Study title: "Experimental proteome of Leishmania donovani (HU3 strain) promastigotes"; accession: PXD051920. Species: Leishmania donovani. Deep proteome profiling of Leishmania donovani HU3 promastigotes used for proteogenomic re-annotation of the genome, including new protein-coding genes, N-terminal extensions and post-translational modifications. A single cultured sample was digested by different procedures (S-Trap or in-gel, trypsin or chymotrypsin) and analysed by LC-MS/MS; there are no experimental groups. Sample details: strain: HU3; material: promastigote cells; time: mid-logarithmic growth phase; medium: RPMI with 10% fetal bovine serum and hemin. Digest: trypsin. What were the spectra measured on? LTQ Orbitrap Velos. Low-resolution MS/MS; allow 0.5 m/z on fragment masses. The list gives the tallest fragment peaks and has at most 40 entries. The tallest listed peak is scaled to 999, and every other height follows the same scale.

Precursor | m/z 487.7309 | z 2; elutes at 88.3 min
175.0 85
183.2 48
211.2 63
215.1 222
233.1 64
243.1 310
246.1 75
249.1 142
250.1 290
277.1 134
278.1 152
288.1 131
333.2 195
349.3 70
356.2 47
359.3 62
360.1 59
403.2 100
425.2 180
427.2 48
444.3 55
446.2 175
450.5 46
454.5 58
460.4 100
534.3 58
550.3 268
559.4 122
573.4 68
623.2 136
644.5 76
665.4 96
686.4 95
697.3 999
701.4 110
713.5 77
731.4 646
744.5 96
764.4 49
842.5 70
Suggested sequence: NYFFNNR (near certain, 98%)
Calculated mass: 973.4406 Da; Mass error: +6.8 ppm; Explained intensity: 38%; Backbone bonds with an ion: 5 of 6; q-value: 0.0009
Peak assignments:
697.3	y(5)
250.1	a(2)
550.3	y(4)
425.2	b(3)
278.1	b(2)
403.2	y(3)
686.4	b(5)
175.0	y(1)
349.3	y(5)^2